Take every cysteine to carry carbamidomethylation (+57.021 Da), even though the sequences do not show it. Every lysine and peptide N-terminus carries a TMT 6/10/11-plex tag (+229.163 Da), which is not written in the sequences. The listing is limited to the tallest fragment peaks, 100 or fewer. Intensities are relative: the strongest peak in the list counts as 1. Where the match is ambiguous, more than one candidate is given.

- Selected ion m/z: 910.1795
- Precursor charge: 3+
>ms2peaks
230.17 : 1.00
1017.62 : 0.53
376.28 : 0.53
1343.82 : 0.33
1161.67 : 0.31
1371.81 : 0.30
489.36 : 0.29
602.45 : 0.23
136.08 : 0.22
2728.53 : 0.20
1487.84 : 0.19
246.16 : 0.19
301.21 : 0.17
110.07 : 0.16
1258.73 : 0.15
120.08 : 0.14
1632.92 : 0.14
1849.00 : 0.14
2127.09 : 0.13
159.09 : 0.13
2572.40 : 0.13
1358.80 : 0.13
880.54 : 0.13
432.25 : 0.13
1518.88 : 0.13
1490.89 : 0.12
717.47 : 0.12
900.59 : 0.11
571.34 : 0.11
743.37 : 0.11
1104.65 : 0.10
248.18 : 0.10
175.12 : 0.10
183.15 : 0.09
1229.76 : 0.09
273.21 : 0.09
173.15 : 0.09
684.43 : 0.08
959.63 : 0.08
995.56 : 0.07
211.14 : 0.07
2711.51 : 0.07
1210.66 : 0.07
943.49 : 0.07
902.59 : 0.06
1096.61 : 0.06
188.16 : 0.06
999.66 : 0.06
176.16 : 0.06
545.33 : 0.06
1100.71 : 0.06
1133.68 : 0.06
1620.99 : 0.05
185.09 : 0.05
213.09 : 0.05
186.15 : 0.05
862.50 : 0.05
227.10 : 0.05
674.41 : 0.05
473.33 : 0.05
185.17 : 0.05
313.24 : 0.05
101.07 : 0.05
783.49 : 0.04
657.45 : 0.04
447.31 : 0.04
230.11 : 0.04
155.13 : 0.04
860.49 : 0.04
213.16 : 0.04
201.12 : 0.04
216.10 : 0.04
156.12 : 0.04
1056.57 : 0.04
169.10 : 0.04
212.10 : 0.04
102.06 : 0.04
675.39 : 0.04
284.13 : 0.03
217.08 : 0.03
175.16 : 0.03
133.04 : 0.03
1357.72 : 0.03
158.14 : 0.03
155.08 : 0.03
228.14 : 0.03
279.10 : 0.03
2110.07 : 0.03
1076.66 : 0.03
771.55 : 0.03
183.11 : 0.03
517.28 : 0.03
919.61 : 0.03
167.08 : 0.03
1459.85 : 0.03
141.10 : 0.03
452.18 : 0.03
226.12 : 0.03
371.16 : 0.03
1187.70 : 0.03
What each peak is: 376.28 (y1 +K), 489.36 (y2 +L), 602.45 (y3 +I), 717.47 (y4 +D), 880.54 (y5 +Y), 995.56 (y6 +D), 1096.61 (y7 +T), 1210.66 (y8 +N), 1357.72 (y9 +F), 301.21 (b1 +A), 432.25 (b2 +M), 545.33 (b3 +L), 902.59 (b4 +K), 1017.62 (b5 +D), 1104.65 (b6 +S), 1161.67 (b7 +G), 1258.73 (b8 +P), 1371.81 (b9 +L), 1518.88 (b10 +F), 1632.92 (b11 +N), 1849.00 (b13 +TD), 2127.09 (b15 +YD), 2110.07 (b15-NH3), 273.21 (a1), 1076.66 (a6), 1133.68 (a7), 1343.82 (a9), 1490.89 (a10), 2728.53 (precursor), 155.08 (int. GP), 183.15 (int. PL-CO), 211.14 (int. PL), 216.10 (int. NT), 217.08 (int. TD), 279.10 (int. DY), 120.08 (F immonium), 136.08 (Y immonium), 230.17 (whole tag)
ID: AMLKDSGPLFNTDYDILK
Estimated confidence: secure
Calculated monoisotopic mass: 2727.5126 Da
Mass error: +1.5 ppm
Intensity explained: 63%
Bonds covered: 17 of 17
Organism: Homo sapiens

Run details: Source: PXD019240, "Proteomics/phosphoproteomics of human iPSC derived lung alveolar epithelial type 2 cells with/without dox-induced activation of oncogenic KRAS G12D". Taxon: Homo sapiens. Recorded for this sample: strain: iPSC line with NKX2-1 GFP and SFTPC tdTomato reporters; material: iPSC-derived alveolar epithelial type 2 cells; genotype: doxycycline-inducible KRAS G12D in AAVS1; extract: whole proteome; tmt mix: doxycycline vs vehicle. Digestion: trypsin. MS/MS acquired on Q Exactive HF-X. Processing: isotope clusters collapsed and converted to charge 1; other peaks left as measured.